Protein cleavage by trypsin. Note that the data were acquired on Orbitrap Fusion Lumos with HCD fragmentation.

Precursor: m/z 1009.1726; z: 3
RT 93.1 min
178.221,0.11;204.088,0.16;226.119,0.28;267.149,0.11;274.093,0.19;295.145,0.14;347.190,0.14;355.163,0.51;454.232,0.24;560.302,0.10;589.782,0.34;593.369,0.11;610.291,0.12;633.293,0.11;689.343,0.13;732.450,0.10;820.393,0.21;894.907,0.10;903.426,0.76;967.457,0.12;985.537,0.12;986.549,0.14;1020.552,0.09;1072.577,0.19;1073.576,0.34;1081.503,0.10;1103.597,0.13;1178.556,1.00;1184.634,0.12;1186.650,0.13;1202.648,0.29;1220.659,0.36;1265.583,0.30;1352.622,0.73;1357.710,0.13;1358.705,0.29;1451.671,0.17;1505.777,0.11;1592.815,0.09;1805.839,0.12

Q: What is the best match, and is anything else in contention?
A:
#1 LFN[Deamidated]SFPITVTVPQEVSSPNFMENVAEK [90%]

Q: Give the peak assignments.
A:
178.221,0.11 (?);204.088,0.16 (?);226.119,0.28 (int(PQ));267.149,0.11 (?);274.093,0.19 (?);295.145,0.14 (?);347.190,0.14 (y3+);355.163,0.51 (int(PQE));454.232,0.24 (int(VPQE));560.302,0.10 (y5+);589.782,0.34 (y10++);593.369,0.11 (?);610.291,0.12 (b5+);633.293,0.11 (y11++);689.343,0.13 (y6+);732.450,0.10 (?);820.393,0.21 (y7+);894.907,0.10 (y16-NH3++);903.426,0.76 (y16++);967.457,0.12 (y8+);985.537,0.12 (?);986.549,0.14 (?);1020.552,0.09 (b9+);1072.577,0.19 (?);1073.576,0.34 (?);1081.503,0.10 (y9+);1103.597,0.13 (b10-H2O+);1178.556,1.00 (y10+);1184.634,0.12 (?);1186.650,0.13 (?);1202.648,0.29 (b11-H2O+);1220.659,0.36 (b11+);1265.583,0.30 (y11+);1352.622,0.73 (y12+);1357.710,0.13 (?);1358.705,0.29 (?);1451.671,0.17 (y13+);1505.777,0.11 (?);1592.815,0.09 (?);1805.839,0.12 (y16+)

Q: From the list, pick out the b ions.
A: b5, b9 and b11.

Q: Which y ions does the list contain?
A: y3, y5, y6, y7, y8, y9, y10, y11, y12, y13 and y16.